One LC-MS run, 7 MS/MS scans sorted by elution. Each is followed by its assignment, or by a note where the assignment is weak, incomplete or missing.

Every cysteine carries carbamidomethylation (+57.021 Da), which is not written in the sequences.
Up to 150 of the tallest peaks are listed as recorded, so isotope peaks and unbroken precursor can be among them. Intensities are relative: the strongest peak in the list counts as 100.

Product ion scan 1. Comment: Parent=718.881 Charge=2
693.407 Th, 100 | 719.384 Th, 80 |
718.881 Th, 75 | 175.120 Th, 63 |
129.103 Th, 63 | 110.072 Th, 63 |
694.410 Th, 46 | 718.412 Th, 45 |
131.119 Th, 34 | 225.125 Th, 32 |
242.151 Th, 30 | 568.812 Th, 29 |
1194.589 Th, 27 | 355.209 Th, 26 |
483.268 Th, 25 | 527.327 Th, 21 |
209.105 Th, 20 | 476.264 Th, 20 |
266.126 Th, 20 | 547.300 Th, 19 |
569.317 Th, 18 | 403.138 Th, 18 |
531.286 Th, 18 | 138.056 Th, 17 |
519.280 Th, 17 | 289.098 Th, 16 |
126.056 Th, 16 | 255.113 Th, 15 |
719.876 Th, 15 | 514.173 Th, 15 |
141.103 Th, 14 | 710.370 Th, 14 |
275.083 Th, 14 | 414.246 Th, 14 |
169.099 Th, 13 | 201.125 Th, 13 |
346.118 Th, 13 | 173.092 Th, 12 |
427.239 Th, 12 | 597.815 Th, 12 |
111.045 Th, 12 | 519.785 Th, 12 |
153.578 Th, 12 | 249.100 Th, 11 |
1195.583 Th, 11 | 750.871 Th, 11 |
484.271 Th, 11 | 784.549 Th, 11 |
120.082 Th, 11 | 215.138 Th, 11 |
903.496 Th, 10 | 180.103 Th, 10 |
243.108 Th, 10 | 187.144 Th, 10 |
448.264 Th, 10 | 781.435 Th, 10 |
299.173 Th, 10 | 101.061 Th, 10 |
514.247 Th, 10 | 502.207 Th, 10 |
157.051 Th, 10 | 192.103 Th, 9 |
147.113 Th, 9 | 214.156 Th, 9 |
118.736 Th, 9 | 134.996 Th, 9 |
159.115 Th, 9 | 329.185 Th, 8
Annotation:
ion	m/z
y1	147.113
y3	355.209
y5	483.268
y7	693.407
y12++	597.815
b2	242.151
b3	299.173
y1-H2O	129.103
y2-NH3	201.125
y9-NH3	903.496
b2-NH3	225.125
a2	214.156
internal QGG	243.108
internal GAH	266.126
internal GGC	275.083
internal GCQ	346.118
internal QGGC	403.138
internal PIGAH	476.264
internal PIGAHA	547.300
immonium H	110.072
y5 isotope	484.271
y7 isotope	694.410
Plausible peptides:
* LQGGCQVPIGAHAK with an M+1 precursor [85%]
Mods: only the fixed ones
Calculated monoisotopic mass: 1434.7402 Da
Protein: Porphobilinogen deaminase (HemC, Q1Q7D2)

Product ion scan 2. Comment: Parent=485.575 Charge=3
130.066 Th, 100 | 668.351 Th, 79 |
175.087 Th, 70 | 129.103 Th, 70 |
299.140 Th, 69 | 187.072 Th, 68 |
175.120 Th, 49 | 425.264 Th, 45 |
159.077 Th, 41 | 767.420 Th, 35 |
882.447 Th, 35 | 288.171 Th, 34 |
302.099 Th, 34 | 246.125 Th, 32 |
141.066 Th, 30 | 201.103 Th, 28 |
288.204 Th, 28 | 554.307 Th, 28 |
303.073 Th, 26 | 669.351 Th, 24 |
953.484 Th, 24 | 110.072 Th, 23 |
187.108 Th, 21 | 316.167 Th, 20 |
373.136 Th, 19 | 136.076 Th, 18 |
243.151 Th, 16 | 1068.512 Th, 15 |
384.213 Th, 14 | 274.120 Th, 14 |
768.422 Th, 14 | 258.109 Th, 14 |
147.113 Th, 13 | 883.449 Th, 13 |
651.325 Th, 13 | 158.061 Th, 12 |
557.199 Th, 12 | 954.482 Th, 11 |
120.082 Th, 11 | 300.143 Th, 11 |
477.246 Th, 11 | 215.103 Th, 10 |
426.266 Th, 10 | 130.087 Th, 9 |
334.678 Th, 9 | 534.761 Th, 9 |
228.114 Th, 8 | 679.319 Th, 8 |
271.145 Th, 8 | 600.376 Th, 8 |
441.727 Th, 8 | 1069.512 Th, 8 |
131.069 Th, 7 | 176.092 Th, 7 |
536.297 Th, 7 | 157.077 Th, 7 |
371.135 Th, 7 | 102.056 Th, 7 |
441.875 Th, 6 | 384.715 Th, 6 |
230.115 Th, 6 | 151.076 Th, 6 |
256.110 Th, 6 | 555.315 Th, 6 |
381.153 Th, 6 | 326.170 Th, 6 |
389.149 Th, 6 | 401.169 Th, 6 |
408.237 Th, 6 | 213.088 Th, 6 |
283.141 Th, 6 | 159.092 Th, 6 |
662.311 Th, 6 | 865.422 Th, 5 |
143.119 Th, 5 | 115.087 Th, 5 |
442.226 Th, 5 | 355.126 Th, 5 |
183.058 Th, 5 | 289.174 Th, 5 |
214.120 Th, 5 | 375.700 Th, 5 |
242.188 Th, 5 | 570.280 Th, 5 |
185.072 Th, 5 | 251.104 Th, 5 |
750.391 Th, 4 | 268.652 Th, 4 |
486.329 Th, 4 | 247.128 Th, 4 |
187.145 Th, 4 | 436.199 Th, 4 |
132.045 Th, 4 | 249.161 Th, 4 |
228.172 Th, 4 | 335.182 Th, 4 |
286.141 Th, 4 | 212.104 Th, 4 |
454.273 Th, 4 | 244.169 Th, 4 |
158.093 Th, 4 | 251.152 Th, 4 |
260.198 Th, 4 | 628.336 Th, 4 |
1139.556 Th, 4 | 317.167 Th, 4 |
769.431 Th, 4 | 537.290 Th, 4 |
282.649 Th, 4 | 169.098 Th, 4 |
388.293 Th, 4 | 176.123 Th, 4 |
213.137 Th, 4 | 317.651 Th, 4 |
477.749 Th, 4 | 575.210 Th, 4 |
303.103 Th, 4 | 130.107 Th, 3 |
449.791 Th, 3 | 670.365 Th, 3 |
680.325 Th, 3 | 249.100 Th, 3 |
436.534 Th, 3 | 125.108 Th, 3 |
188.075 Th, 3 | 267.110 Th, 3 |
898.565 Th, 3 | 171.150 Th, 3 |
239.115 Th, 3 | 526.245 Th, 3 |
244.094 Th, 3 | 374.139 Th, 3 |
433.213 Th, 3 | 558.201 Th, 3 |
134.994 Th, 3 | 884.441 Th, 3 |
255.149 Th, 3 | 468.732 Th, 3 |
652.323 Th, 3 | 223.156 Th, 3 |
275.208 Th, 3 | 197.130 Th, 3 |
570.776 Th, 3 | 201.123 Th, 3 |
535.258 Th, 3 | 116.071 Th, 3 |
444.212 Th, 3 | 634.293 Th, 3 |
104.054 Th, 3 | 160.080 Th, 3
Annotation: none made
Plausible peptides: unidentified

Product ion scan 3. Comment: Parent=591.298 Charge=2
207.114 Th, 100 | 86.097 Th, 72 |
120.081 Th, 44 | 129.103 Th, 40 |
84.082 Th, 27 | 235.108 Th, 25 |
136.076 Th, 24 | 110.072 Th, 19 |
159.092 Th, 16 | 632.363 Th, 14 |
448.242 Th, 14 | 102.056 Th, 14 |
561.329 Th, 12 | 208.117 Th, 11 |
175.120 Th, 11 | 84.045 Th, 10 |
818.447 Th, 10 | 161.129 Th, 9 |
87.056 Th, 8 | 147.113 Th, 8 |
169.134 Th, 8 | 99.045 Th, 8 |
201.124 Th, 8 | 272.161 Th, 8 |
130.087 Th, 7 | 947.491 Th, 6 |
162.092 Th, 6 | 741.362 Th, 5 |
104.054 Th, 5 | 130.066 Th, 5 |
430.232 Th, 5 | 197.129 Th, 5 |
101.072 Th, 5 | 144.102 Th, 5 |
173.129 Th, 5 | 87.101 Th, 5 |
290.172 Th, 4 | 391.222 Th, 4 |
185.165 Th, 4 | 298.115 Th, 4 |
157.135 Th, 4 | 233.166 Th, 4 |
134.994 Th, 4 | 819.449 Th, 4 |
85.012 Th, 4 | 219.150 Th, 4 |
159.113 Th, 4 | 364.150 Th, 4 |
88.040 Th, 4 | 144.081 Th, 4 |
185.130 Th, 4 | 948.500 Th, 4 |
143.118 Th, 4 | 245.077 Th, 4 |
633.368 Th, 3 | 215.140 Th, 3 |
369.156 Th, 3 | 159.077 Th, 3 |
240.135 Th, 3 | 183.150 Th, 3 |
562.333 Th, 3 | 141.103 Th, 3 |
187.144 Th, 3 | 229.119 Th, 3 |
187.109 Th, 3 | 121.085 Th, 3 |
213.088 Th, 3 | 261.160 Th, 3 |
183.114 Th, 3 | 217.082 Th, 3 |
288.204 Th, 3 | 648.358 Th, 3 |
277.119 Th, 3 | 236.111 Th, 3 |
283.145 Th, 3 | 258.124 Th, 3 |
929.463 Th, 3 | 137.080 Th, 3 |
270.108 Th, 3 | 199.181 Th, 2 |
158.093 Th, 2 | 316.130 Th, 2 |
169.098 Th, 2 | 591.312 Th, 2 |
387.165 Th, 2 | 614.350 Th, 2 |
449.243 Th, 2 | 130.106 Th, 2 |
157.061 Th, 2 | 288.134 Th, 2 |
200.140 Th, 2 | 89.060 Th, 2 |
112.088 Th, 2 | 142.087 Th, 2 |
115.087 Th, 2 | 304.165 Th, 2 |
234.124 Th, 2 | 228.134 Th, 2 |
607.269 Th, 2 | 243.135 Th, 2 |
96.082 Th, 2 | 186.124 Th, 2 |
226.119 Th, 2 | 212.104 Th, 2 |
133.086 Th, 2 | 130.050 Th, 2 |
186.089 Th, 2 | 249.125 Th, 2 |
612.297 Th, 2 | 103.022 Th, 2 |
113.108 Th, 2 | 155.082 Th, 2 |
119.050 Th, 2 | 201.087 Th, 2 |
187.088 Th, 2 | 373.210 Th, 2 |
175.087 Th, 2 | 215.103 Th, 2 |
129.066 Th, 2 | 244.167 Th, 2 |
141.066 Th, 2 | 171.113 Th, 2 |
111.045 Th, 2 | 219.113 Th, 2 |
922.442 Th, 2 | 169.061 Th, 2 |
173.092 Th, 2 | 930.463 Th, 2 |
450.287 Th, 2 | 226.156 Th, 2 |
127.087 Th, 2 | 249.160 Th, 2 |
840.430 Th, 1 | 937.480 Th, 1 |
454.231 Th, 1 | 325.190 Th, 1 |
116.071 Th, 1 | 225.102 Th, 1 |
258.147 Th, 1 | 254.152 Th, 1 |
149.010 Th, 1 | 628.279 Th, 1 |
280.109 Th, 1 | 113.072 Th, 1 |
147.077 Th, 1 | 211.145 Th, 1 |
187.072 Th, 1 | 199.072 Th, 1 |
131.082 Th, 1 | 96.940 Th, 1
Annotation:
ion	m/z
y1	147.113
y2	290.172
y3	391.222
y4	448.242
y5	561.329
y6	632.363
y7	818.447
y8	947.491
b2	235.108
b3	364.150
y1-H2O	129.103
y1-NH3	130.087
y2-H2O	272.161
y3-H2O	373.210
y4-H2O	430.232
y6-H2O	614.350
y8-H2O	929.463
a2	207.114
internal GT-CO	131.082
internal GT-H2O	141.066
internal LG-CO	143.118
internal AL-CO	157.135
internal GT	159.077
internal LG	171.113
internal AL	185.130
internal FE-CO	249.125
internal WA	258.124
internal FE	277.119
internal EW-CO	288.134
internal EW	316.130
internal EWA-H2O	369.156
internal EWA	387.165
immonium E-H2O	84.045
immonium K-NH3	84.082
immonium L/I	86.097
immonium E	102.056
immonium F	120.081
immonium W	159.092
immonium L/I isotope	87.101
immonium F isotope	121.085
a2 isotope	208.117
b2 isotope	236.111
y4 isotope	449.243
y5 isotope	562.333
y6 isotope	633.368
y7 isotope	819.449
y8-H2O isotope	930.463
y8 isotope	948.500
Plausible peptides:
* SFEWALGTE(me)K [90%]
Mods: methylation on E9
Calculated monoisotopic mass: 1180.5764 Da
Protein: Rubrerythrin-2 (rbr, Q1Q539)

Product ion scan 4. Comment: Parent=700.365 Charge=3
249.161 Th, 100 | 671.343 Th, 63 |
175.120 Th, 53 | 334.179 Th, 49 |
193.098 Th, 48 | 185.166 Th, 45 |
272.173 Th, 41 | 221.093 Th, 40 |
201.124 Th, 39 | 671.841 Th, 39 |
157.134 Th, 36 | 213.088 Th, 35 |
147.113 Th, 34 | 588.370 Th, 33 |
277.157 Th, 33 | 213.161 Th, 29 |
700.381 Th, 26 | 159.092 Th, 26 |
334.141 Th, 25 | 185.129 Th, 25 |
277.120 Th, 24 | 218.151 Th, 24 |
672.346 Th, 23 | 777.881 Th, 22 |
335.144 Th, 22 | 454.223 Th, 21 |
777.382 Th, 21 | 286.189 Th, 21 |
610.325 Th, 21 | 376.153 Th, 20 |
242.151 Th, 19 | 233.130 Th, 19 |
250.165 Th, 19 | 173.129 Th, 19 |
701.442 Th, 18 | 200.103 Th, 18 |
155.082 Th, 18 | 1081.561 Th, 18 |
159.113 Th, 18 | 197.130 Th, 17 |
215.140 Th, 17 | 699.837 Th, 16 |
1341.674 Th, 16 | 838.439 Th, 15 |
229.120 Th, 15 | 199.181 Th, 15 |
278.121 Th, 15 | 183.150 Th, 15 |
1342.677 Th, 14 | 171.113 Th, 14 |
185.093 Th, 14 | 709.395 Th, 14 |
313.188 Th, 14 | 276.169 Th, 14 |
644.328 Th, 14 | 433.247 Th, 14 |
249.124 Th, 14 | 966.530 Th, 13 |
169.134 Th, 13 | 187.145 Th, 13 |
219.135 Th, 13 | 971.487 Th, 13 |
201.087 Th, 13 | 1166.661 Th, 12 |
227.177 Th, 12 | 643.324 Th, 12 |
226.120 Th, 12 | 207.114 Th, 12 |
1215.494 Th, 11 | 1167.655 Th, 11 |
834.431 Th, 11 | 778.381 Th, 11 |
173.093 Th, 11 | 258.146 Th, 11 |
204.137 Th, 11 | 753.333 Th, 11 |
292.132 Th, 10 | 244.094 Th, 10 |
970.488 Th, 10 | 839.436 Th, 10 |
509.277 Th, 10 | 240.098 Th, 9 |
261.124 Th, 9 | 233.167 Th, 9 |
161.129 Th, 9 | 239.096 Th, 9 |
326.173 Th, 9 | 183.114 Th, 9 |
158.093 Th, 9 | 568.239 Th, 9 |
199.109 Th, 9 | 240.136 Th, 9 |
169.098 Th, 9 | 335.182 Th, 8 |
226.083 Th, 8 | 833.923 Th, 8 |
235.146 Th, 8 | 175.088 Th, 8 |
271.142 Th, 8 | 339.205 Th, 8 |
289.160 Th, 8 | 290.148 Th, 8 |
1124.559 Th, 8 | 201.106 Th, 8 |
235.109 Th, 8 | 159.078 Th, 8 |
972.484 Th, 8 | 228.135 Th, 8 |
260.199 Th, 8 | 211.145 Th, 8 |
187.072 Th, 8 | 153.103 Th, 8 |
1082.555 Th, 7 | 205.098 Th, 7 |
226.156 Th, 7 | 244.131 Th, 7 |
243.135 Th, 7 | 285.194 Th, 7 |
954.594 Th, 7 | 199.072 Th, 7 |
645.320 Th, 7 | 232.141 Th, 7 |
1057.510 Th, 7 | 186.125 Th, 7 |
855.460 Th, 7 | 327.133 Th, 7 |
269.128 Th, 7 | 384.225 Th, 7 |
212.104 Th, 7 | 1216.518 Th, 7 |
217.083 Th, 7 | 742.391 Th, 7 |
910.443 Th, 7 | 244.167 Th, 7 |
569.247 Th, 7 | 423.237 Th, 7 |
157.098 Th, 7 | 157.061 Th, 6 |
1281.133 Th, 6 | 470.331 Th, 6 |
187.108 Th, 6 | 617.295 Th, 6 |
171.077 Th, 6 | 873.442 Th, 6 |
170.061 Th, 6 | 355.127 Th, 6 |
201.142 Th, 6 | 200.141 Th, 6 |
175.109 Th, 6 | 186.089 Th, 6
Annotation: none made
Plausible peptides: unidentified

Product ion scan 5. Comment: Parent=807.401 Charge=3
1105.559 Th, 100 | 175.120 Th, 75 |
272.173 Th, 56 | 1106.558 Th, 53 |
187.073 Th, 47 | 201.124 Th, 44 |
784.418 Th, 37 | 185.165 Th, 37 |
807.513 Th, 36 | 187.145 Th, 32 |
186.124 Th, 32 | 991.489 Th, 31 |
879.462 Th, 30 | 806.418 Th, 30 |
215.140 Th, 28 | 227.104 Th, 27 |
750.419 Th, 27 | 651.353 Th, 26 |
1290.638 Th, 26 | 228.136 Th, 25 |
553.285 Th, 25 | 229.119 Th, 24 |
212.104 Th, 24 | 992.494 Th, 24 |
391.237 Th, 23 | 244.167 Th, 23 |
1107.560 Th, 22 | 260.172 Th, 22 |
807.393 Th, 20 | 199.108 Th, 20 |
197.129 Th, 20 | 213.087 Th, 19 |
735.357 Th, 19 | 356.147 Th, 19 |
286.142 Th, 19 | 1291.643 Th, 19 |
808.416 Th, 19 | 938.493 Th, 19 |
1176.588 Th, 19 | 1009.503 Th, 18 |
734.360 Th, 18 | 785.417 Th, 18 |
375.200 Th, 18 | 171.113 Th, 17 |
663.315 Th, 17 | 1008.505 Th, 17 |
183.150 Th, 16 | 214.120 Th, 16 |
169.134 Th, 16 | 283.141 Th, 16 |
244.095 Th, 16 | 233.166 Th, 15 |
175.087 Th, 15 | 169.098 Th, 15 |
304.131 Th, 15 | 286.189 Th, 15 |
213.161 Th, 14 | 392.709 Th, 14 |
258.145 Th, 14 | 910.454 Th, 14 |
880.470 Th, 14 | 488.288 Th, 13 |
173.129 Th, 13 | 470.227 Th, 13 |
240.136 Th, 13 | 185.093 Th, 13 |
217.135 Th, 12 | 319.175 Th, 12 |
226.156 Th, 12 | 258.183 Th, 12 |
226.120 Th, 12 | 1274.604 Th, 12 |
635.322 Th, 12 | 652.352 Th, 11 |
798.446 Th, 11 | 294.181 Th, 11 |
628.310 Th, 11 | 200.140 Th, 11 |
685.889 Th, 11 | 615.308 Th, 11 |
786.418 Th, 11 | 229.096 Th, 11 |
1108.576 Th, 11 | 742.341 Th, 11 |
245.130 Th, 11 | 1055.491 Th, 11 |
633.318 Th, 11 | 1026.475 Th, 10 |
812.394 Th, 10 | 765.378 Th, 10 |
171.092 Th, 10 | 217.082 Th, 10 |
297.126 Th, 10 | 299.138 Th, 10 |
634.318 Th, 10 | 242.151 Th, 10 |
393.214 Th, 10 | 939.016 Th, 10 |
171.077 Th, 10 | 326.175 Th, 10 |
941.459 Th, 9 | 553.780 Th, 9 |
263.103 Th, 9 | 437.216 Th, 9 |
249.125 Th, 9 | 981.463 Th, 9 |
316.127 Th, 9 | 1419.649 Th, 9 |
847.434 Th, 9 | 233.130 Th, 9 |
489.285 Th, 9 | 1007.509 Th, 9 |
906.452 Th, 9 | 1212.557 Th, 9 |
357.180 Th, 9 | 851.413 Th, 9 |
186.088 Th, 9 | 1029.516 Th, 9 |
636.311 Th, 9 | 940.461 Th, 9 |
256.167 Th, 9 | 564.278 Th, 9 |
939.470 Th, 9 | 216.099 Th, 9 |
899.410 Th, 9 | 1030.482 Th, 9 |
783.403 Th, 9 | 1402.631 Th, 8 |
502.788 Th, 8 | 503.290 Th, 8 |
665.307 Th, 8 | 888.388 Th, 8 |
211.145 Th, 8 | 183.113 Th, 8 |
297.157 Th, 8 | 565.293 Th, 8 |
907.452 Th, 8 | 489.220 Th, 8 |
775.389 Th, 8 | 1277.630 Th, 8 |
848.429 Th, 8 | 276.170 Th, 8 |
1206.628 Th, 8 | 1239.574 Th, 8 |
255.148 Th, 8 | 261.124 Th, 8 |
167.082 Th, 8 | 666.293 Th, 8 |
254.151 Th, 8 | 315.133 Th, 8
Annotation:
ion	m/z
y1	175.120
y3	375.200
y4	488.288
y5	651.353
y5++	326.175
y6	750.419
y7	879.462
y8	1008.505
y9	1105.559
y9++	553.285
y10	1176.588
y11	1290.638
b2	187.073
b3	286.142
y8-NH3	991.489
a3	258.145
internal NAP	283.141
internal NNS	316.127
internal PEE	356.147
y5 isotope	652.352
y7 isotope	880.470
y8-NH3 isotope	992.494
y8 isotope	1009.503
y9 isotope	1106.558
y9 2nd isotope	1107.560
y11 isotope	1291.643
Plausible peptides:
* DAVNNSVNTTLNAPEEVYLAER with an M+1 precursor [90%]
Mods: none
Calculated monoisotopic mass: 2418.1663 Da
Protein: Similar to glutamate-1-semialdehyde 2,1-aminomutase (hemL, Q1PVV7)

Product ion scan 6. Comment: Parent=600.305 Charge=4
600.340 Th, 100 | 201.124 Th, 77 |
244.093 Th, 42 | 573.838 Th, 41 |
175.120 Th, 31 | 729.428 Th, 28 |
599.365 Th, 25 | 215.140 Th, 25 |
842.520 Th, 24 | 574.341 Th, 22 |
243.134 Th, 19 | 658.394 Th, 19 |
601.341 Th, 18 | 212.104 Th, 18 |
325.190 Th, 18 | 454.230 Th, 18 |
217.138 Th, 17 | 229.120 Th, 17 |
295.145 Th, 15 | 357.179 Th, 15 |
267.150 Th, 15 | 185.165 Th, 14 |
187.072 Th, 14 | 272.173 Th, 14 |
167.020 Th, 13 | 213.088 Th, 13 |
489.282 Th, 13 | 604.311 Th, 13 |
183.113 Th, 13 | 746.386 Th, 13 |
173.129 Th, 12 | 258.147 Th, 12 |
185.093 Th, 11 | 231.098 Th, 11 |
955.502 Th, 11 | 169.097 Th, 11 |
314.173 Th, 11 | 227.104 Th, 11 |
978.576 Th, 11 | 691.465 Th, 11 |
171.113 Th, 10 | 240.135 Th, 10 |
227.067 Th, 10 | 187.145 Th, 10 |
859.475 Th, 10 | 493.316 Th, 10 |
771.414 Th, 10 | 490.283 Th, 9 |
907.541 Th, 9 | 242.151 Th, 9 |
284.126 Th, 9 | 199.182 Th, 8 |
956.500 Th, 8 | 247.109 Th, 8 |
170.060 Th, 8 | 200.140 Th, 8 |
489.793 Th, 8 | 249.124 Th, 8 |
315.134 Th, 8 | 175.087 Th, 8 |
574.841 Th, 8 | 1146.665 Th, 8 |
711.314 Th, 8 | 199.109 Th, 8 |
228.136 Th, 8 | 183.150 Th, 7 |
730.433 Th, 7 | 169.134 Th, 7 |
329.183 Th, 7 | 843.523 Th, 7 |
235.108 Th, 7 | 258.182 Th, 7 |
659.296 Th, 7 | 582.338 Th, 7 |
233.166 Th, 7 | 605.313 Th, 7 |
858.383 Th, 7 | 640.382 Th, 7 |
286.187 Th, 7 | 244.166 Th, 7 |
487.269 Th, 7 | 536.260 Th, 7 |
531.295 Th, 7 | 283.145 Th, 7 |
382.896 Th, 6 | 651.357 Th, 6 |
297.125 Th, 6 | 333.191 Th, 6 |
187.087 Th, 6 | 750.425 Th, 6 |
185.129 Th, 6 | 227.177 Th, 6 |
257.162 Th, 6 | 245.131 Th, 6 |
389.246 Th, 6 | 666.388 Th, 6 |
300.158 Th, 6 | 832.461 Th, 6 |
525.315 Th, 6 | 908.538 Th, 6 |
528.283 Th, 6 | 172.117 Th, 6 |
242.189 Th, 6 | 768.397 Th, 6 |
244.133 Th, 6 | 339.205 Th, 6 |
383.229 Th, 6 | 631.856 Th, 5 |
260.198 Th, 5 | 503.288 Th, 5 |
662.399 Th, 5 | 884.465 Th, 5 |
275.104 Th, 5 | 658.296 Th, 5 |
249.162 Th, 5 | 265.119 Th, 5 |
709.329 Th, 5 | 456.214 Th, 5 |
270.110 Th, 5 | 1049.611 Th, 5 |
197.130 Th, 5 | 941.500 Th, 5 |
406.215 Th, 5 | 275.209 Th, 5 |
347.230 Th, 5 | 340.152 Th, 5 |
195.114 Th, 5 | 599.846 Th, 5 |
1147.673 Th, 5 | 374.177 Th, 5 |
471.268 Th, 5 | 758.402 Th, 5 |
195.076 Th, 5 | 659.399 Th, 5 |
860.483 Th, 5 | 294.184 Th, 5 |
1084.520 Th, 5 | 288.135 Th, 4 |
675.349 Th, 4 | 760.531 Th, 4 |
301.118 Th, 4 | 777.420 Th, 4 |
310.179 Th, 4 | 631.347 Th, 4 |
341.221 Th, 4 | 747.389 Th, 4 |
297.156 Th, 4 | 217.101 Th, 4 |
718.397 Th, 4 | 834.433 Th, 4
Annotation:
ion	m/z
y1	175.120
y5	691.465
y7	907.541
y8	978.576
y8++	489.793
y9	1049.611
y9++	525.315
y10	1146.665
y10++	573.838
y10+++	382.896
y11++	631.347
b2	295.145
b5	658.296
y2-NH3	286.187
y3-NH3++	200.140
y13-H2O++	768.397
a2	267.150
y10+++ isotope	383.229
y10++ isotope	574.341
y10++ 2nd isotope	574.841
b5 isotope	659.296
y7 isotope	908.538
y10 isotope	1147.673
Plausible peptides:
* FFFTDSVEYDPAATDKFLKR with an M+1 precursor [90%]
Mods: none
Calculated monoisotopic mass: 2396.1689 Da
Protein: Glutamate--tRNA ligase (gltX, Q1PYI5)

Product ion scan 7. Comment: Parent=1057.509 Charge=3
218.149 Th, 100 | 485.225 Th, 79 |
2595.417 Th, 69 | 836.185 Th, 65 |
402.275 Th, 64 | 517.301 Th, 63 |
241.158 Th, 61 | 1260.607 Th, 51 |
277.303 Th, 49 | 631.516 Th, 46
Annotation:
ion	m/z
y2	218.149
y4	402.275
y5	517.301
y11	1260.607
Plausible peptides:
* STNEAYQAFVDALSANDIEEN(deam)ALWDAIAK [45%]
* STNEAYQAFVDALSANDIEENALWDAIAK with an M+1 precursor [15%]

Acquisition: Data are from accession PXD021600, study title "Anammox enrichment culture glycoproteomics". Species listed for the study: Candidatus Kuenenia stuttgartensis and Candidatus Brocadia sapporoensis. Experimental condition: material: enrichment culture biomass. Digestion of the proteins employed trypsin. The instrument was Q Exactive, and the fragmentation method was HCD.